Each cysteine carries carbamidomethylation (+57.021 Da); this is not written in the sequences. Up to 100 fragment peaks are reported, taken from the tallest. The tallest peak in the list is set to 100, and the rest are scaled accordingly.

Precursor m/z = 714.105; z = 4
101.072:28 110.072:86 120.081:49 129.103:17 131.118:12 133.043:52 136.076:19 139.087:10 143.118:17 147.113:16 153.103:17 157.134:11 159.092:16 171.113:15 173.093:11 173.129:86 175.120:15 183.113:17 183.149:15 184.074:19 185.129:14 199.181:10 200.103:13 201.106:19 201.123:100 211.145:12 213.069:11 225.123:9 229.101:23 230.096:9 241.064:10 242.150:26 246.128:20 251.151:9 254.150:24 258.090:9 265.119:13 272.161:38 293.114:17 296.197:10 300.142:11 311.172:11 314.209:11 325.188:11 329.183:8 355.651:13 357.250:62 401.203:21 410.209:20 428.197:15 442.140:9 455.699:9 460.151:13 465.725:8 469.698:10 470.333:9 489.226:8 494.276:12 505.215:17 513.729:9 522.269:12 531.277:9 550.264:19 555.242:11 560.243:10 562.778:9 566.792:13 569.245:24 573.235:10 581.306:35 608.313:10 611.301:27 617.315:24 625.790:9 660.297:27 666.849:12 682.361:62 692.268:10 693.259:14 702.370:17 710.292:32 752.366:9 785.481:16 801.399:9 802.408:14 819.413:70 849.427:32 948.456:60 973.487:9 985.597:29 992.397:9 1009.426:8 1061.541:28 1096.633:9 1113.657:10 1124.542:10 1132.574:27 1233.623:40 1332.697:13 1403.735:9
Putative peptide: CPSDLHPMAQLSLAVTALEHTSSFAR(me)
Confidence in the match: 0.40
Peak identities: Q immonium = 101.072, H immonium = 110.072, F immonium = 120.081, a1 = 133.043, int. AV-CO = 143.118, int. LA-CO = 157.134, int. AV = 171.113, int. TA = 173.093, int. LS-CO = 173.129, int. LS-H2O = 183.113, int. LA = 185.129, int. AQ = 200.103, int. PM-CO = 201.106, int. LS = 201.123, int. PM = 229.101, a2 = 230.096, int. QL = 242.150, int. LH = 251.151, int. SLA-H2O = 254.150, b2 = 258.090, int. SLA = 272.161, int. LSL-H2O = 296.197, int. QLS-H2O = 311.172, int. LSL = 314.209, int. QLS = 329.183, b6++ = 355.651, y7-H2O++ = 401.203, y7++ = 410.209, int. PMAQ = 428.197, b4-H2O = 442.140, b4 = 460.151, y8-H2O++ = 465.725, b8++ = 469.698, y4 = 494.276, b9++ = 505.215, y9-H2O++ = 522.269, y9++ = 531.277, int. PSDLH = 550.264, b10-H2O++ = 560.243, y10++ = 566.792, b10++ = 569.245, b5 = 573.235, y5 = 581.306, y11-H2O++ = 608.313, y11++ = 617.315, b11++ = 625.790, b12-H2O++ = 660.297, y12++ = 666.849, y6 = 682.361, y13++ = 702.370, b6 = 710.292, b14-H2O++ = 752.366, y7-H2O = 801.399, y7 = 819.413, y8 = 948.456, b9 = 1009.426, y9 = 1061.541, y10 = 1132.574, y11 = 1233.623, y12 = 1332.697, y13 = 1403.735

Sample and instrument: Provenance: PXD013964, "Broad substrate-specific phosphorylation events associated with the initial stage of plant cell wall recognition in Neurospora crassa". The biological material was derived from Neurospora crassa. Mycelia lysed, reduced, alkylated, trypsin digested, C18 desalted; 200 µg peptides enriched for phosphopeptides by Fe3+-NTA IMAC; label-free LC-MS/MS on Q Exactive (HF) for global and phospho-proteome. Recorded for this sample: strain: FGSC 2489; genotype: wild type; medium: Vogel's salts, pre-grown on 2% sucrose; treatment: D-galacturonic acid + L-rhamnose; dose: 1 mM each; time: 2 minute. Proteins were proteolysed with trypsin.